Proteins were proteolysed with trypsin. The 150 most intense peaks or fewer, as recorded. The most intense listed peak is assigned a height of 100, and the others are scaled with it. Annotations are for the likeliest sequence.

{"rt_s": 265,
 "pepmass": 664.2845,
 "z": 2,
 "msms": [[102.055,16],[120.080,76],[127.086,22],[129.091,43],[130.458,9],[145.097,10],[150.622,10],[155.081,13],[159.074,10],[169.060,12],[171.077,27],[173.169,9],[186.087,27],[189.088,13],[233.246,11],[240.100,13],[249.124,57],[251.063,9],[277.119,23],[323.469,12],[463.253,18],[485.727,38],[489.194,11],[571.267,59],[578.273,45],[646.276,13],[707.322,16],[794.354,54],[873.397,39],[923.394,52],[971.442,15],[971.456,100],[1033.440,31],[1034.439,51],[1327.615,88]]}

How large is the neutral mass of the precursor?
The value is 1326.554 Da, the product of (m/z − 1.00728) and 2.

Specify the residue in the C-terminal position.
The residue is lysine (K).

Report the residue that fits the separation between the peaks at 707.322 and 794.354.
gap=87.032; residue=serine (S); residue mass=87.032

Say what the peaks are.
ion	m/z
immonium E	102.055
immonium F	120.080
internal-ST-H2O	171.077
internal-ST	189.088
a2	249.124
b2	277.119
y4	463.253
y5	578.273
y6	707.322
y7	794.354
y8	923.394
y9-H2O	1033.440
y9-NH3	1034.439

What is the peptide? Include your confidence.
FEQESEDQSTK
Chance of being right: 99%

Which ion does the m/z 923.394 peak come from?
The identity of the m/z 923.394 peak is y8: the last 8 residues (ESEDQSTK), charge 1+.

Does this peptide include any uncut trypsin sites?
Zero.

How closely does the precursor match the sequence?
The calculated value is m/z 664.2861, and the resulting error is -2.3 ppm.

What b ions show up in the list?
b2.